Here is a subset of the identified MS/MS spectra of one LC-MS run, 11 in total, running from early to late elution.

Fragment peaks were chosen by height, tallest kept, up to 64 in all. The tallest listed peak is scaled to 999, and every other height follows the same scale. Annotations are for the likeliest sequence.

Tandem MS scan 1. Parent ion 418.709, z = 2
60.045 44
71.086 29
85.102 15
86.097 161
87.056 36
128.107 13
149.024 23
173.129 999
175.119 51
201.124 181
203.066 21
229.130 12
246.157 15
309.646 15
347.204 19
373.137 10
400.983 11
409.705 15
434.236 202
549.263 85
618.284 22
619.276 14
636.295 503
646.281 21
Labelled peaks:
| m/z | ion |
|---|---|
| 60.045 | a1 |
| 86.097 | Imm-L/I |
| 173.129 | a2 |
| 175.119 | y1 |
| 201.124 | b2 |
| 203.066 | internal SN(+0.98) |
| 229.130 | y2-NH3 |
| 246.157 | y2 |
| 309.646 | y6-H2O++ |
| 347.204 | y3 |
| 409.705 | p-H2O++ |
| 434.236 | y4 |
| 549.263 | y5 |
| 618.284 | y6-H2O |
| 636.295 | y6 |
Rank 1: SLSN(+0.98)STAR, probability 0.99

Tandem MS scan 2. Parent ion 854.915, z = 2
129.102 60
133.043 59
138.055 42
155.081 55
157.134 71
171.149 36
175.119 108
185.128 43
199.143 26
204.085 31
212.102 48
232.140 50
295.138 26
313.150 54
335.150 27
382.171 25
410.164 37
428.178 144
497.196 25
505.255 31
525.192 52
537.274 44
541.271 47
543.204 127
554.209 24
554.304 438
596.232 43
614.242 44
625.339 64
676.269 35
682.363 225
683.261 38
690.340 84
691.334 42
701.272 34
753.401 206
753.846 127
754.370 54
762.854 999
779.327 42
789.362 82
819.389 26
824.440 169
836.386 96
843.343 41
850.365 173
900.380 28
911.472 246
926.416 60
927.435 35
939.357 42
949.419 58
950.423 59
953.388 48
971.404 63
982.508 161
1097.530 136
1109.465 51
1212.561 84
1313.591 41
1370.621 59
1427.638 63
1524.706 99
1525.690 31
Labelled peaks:
| m/z | ion |
|---|---|
| 155.081 | internal PG |
| 157.134 | a2 |
| 175.119 | y1 |
| 185.128 | b2 |
| 212.102 | internal PGG |
| 313.150 | internal PGGT |
| 428.178 | internal PGGTD |
| 537.274 | y5-NH3 |
| 543.204 | internal PGGTDN(+0.98) |
| 554.304 | y5 |
| 625.339 | y6 |
| 682.363 | y7 |
| 753.401 | y8 |
| 753.846 | y17-H2O++ |
| 762.854 | y17++ |
| 819.389 | y18++ |
| 824.440 | y9 |
| 911.472 | y10 |
| 982.508 | y11 |
| 1097.530 | y12 |
| 1212.561 | y13 |
| 1313.591 | y14 |
| 1370.621 | y15 |
| 1427.638 | y16 |
| 1524.706 | y17 |
Rank 1: ALPGGTDN(+0.98)ASAAGAPGPQR, probability 0.99

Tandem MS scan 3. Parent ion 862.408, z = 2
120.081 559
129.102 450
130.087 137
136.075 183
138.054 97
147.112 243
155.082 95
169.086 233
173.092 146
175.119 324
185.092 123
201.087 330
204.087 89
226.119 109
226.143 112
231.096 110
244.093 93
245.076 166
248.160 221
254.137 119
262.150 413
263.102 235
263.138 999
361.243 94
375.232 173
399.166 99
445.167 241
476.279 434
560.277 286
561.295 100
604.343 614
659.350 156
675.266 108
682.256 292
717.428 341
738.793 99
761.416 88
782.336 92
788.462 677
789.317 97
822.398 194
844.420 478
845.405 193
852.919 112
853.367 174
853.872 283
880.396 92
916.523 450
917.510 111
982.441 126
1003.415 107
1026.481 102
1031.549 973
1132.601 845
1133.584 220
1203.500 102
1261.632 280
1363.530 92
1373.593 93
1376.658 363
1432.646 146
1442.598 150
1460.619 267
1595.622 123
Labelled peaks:
| m/z | ion |
|---|---|
| 120.081 | Imm-F |
| 173.092 | a2 |
| 175.119 | y1 |
| 201.087 | b2 |
| 231.096 | internal ET |
| 244.093 | internal N(+0.98)Q |
| 245.076 | internal N(+0.98)E |
| 262.150 | y2 |
| 263.102 | internal FN(+0.98) |
| 375.232 | y3 |
| 445.167 | b4-H2O |
| 476.279 | y4 |
| 604.343 | y5 |
| 675.266 | b6-H2O |
| 717.428 | y6 |
| 788.462 | y7 |
| 916.523 | y8 |
| 1031.549 | y9 |
| 1132.601 | y10 |
| 1261.632 | y11 |
| 1376.658 | y12 |
Rank 1: EAFN(+0.98)ETN(+0.98)QAIQTISR, probability 0.98

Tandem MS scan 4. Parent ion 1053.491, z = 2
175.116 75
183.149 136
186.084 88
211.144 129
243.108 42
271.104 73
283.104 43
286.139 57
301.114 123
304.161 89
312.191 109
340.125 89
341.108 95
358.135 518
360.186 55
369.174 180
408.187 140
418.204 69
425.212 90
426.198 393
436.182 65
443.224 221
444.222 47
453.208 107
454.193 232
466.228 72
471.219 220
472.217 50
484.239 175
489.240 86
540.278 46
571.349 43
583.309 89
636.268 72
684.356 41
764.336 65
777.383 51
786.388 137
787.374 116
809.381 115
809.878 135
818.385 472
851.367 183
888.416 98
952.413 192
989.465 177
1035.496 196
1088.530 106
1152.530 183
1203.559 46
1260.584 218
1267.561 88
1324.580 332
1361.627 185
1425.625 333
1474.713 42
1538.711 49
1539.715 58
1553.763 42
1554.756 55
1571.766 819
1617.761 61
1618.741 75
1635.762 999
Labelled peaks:
| m/z | ion |
|---|---|
| 175.116 | y1 |
| 183.149 | internal LP-CO |
| 211.144 | internal LP |
| 243.108 | internal GQG |
| 283.104 | b3-H2O |
| 301.114 | b3 |
| 304.161 | y2 |
| 312.191 | internal PLT |
| 340.125 | b4-H2O |
| 341.108 | b4-NH3 |
| 358.135 | b4 |
| 418.204 | y3 |
| 443.224 | a5 |
| 453.208 | b5-H2O |
| 454.193 | b5-NH3 |
| 471.219 | b5 |
| 472.217 | y4-NH3 |
| 484.239 | internal PLTGN(+0.98) |
| 489.240 | y4 |
| 583.309 | internal PLTGN(+0.98)V |
| 764.336 | y6 |
| 786.388 | y15-CH4SO++ |
| 787.374 | y7-CH4SO |
| 809.381 | y15-H2O++ |
| 809.878 | y15-NH3++ |
| 818.385 | y15++ |
| 851.367 | y7 |
| 888.416 | y8-CH4SO |
| 952.413 | y8 |
| 989.465 | y9-CH4SO |
| 1088.530 | y10-CH4SO |
| 1152.530 | y10 |
| 1203.559 | y11-CH4SO |
| 1260.584 | y12-CH4SO |
| 1267.561 | y11 |
| 1324.580 | y12 |
| 1361.627 | y13-CH4SO |
| 1425.625 | y13 |
| 1474.713 | y14-CH4SO |
| 1538.711 | y14 |
| 1539.715 | y14 iso1 |
| 1571.766 | y15-CH4SO |
| 1618.741 | y15-NH3 |
| 1635.762 | y15 |
Rank 1: DGQGLPLTGN(+0.98)VTTSQM(+15.99)ANER, probability 0.99

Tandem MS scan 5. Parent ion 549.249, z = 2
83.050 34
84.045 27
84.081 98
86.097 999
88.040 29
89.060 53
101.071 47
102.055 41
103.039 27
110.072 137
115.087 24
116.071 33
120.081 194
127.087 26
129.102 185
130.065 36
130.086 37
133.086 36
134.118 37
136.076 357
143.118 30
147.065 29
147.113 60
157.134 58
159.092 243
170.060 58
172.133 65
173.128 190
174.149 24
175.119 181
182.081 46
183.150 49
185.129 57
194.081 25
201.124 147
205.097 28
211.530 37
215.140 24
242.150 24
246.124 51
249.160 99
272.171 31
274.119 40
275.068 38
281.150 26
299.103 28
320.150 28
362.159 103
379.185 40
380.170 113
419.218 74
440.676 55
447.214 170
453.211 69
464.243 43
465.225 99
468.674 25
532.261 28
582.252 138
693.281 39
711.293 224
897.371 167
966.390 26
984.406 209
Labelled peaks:
| m/z | ion |
|---|---|
| 84.045 | Imm-E-H2O |
| 86.097 | Imm-L/I |
| 102.055 | Imm-E |
| 136.076 | Imm-Y |
| 159.092 | Imm-W |
| 173.128 | a2 |
| 175.119 | y1 |
| 201.124 | b2 |
| 246.124 | internal SW-CO |
| 274.119 | internal SW |
| 440.676 | y6-NH3++ |
| 453.211 | y3 |
| 582.252 | y4 |
| 693.281 | y5-H2O |
| 711.293 | y5 |
| 897.371 | y6 |
| 966.390 | y7-H2O |
| 984.406 | y7 |
Rank 1: ISWEEYN(+0.98)R, probability 0.98

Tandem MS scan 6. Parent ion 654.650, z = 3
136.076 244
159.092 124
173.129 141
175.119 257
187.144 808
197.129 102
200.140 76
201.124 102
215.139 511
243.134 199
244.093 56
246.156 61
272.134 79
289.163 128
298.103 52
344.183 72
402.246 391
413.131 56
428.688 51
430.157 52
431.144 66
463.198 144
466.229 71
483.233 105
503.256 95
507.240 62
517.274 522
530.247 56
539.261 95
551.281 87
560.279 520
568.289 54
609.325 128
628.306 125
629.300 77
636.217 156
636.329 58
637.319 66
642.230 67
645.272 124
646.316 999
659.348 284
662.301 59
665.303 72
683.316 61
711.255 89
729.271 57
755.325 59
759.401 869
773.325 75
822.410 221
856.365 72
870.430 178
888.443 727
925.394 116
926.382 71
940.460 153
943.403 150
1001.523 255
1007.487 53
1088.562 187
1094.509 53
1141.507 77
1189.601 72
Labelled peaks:
| m/z | ion |
|---|---|
| 173.129 | internal SL-CO |
| 175.119 | y1 |
| 187.144 | a2 |
| 197.129 | b2-H2O |
| 201.124 | internal SL |
| 215.139 | b2 |
| 243.134 | internal LE |
| 244.093 | internal N(+0.98)Q |
| 272.134 | y2-NH3 |
| 289.163 | y2 |
| 344.183 | b3 |
| 402.246 | y3 |
| 430.157 | internal GEN(+0.98)Q |
| 431.144 | internal EGEN(+0.98) |
| 517.274 | y4 |
| 530.247 | b5 |
| 628.306 | y5-H2O |
| 645.272 | b6 |
| 646.316 | y5 |
| 755.325 | b7-H2O |
| 759.401 | y6 |
| 773.325 | b7 |
| 856.365 | b8-H2O |
| 870.430 | y7-H2O |
| 888.443 | y7 |
| 943.403 | b9-H2O |
| 1001.523 | y8 |
| 1088.562 | y9 |
| 1189.601 | y10 |
Rank 1: TLEGEN(+0.98)QTSLEIEDLNR, probability 0.98

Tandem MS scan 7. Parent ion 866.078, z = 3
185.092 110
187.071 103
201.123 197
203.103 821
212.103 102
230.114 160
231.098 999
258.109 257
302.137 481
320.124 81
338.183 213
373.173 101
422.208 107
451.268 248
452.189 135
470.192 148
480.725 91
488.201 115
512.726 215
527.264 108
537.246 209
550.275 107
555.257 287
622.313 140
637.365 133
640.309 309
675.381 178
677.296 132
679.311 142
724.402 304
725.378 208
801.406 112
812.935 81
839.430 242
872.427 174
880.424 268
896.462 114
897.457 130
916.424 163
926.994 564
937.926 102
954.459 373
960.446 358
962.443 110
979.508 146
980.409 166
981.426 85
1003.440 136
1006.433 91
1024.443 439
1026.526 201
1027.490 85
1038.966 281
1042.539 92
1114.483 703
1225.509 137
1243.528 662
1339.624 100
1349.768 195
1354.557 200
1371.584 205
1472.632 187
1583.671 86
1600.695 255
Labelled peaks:
| m/z | ion |
|---|---|
| 212.103 | internal GAT-H2O |
| 230.114 | internal GAT |
| 338.183 | y2 |
| 451.268 | y3 |
| 527.264 | internal PVGSW |
| 637.365 | y5 |
| 677.296 | y11-H2O++ |
| 724.402 | y6 |
| 839.430 | y7 |
| 880.424 | b8-NH3 |
| 897.457 | b8 |
| 979.508 | b9-NH3 |
| 1006.433 | y18-H2O++ |
| 1114.483 | y9 |
| 1225.509 | y10-H2O |
| 1243.528 | y10 |
| 1354.557 | y11-NH3 |
| 1371.584 | y11 |
| 1472.632 | y12 |
| 1583.671 | y14-NH3 |
| 1600.695 | y14 |
Rank 1: QNKPVGSWVGATQEC[+58.0055]NDSSVLYR, probability 0.90

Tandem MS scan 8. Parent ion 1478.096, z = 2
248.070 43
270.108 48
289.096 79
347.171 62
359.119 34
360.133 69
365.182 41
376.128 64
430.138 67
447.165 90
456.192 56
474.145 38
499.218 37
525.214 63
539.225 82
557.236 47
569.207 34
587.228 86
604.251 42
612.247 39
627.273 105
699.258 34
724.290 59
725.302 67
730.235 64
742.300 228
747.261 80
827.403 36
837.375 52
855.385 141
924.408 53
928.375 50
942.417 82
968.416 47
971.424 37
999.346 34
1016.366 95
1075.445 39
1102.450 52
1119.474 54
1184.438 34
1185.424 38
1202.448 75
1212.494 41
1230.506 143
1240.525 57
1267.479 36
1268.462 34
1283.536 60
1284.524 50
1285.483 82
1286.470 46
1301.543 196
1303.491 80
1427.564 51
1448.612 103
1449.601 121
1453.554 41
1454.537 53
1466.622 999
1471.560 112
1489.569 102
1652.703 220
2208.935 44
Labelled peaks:
| m/z | ion |
|---|---|
| 347.171 | y3-H2O |
| 359.119 | internal DEN |
| 365.182 | y3 |
| 430.138 | internal C[+58.0055]PGN |
| 474.145 | internal DEND |
| 499.218 | internal PEGSQ |
| 587.228 | b5 |
| 627.273 | internal PEGSQQ |
| 730.235 | b6-H2O |
| 968.416 | y8 |
| 999.346 | b9-NH3 |
| 1016.366 | b9 |
| 1184.438 | b10-H2O |
| 1185.424 | b10-NH3 |
| 1202.448 | b10 |
| 1240.525 | y11 |
| 1285.483 | b11-H2O |
| 1286.470 | b11-NH3 |
| 1303.491 | b11 |
| 1448.612 | y13-H2O |
| 1449.601 | y13-NH3 |
| 1466.622 | y13 |
| 1471.560 | b12-H2O |
| 1489.569 | b12 |
| 1652.703 | y14 |
Rank 1: LDENDC[+58.0055]PGNWTWPEGSQQNLSC[+58.0055]QAF, probability 0.90

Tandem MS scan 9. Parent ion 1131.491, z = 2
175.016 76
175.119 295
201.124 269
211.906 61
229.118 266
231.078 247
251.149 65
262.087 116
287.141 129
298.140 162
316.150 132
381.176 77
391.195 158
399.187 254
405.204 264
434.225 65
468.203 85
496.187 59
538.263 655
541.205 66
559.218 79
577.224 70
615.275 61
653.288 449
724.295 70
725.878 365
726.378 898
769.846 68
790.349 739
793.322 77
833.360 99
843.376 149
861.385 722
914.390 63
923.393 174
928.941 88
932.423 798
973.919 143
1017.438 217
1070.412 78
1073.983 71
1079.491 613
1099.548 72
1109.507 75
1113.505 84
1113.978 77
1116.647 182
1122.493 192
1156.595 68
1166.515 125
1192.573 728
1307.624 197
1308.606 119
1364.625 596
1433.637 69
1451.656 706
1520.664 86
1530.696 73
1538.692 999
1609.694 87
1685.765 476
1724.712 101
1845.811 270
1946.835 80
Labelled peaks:
| m/z | ion |
|---|---|
| 175.119 | y1 |
| 201.124 | internal LS |
| 229.118 | internal DL |
| 298.140 | b3-NH3 |
| 391.195 | y3 |
| 399.187 | b4-NH3 |
| 538.263 | y4 |
| 559.218 | b5-H2O |
| 577.224 | b5 |
| 653.288 | y5 |
| 724.295 | b6 |
| 769.846 | y14++ |
| 790.349 | y6 |
| 793.322 | b7-H2O |
| 843.376 | y15++ |
| 861.385 | y7 |
| 932.423 | y8 |
| 1070.412 | b10 |
| 1079.491 | y9 |
| 1122.493 | p-H2O++ |
| 1192.573 | y10 |
| 1364.625 | y12 |
| 1433.637 | y13-H2O |
| 1451.656 | y13 |
| 1520.664 | y14-H2O |
| 1538.692 | y14 |
| 1609.694 | b15 |
| 1685.765 | y15 |
| 1724.712 | b16 |
Rank 1: NLSTC[+58.0055]FSSGDLFAAHN[+0.9840]FSER, probability 0.90

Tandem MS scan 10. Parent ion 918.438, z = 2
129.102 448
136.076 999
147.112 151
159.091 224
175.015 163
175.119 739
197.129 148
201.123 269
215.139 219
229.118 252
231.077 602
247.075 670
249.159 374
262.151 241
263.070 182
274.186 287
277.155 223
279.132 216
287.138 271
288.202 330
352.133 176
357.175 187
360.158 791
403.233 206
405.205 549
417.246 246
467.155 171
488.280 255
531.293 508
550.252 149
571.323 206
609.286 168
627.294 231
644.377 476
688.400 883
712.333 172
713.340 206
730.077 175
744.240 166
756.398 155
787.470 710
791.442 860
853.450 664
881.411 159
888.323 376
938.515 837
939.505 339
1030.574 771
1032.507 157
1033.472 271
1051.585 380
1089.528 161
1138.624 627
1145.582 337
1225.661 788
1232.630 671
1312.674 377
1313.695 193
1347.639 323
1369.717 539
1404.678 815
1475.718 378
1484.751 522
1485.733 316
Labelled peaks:
| m/z | ion |
|---|---|
| 175.119 | y1 |
| 274.186 | y2 |
| 352.133 | b3 |
| 357.175 | internal QEV |
| 403.233 | y3 |
| 467.155 | b4 |
| 531.293 | y4 |
| 644.377 | y5 |
| 791.442 | y6 |
| 938.515 | y7 |
| 1051.585 | y8 |
| 1138.624 | y9 |
| 1225.661 | y10 |
| 1312.674 | y11 |
| 1369.717 | y12 |
| 1484.751 | y13 |
Rank 1: FGM(+15.99)N(+0.98)GSSSLFFLQEVR, probability 0.90

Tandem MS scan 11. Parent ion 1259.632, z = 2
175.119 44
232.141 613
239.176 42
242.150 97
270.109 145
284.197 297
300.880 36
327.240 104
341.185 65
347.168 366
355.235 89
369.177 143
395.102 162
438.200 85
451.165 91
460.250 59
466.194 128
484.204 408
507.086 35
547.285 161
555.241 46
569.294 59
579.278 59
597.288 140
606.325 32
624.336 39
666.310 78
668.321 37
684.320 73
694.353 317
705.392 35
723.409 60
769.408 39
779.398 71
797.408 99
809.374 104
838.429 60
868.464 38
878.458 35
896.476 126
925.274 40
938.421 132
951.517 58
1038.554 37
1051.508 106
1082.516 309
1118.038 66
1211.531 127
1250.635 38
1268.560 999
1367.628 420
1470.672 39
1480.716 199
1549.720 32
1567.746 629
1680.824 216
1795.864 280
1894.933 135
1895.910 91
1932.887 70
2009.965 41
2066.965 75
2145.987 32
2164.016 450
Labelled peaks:
| m/z | ion |
|---|---|
| 175.119 | y1 |
| 232.141 | y2 |
| 242.150 | internal GLA |
| 270.109 | internal PGD |
| 284.197 | b3 |
| 327.240 | a4 |
| 355.235 | b4 |
| 369.177 | internal PGDV |
| 484.204 | internal PGDVN[+0.9840] |
| 597.288 | internal PGDVN[+0.9840]I |
| 606.325 | b7-H2O |
| 624.336 | b7 |
| 684.320 | y12++ |
| 705.392 | b8-H2O |
| 723.409 | b8 |
| 838.429 | b9 |
| 951.517 | b10 |
| 1038.554 | b11 |
| 1082.516 | y20++ |
| 1118.038 | y21++ |
| 1211.531 | y10 |
| 1250.635 | p-H2O++ |
| 1268.560 | y11 |
| 1367.628 | y12 |
| 1480.716 | y13 |
| 1549.720 | y14-H2O |
| 1567.746 | y14 |
| 1680.824 | y15 |
| 1795.864 | y16 |
| 1894.933 | y17 |
| 2009.965 | y18 |
| 2066.965 | y19 |
| 2164.016 | y20 |
Rank 1: LGLAPGDVN[+0.9840]ISLVGC[+58.0055]IEDFSINGR, probability 0.90

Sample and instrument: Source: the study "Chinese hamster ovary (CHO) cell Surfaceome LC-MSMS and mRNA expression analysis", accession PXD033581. Sample species: Cricetulus griseus. Sample conditions: strain: CHO cells; material: cells; extract: cell surface capture N-glycopeptides (biotin hydrazide, streptavidin, PNGaseF release). Proteins were cut into peptides with trypsin. Instrument of acquisition: Q Exactive HF-X.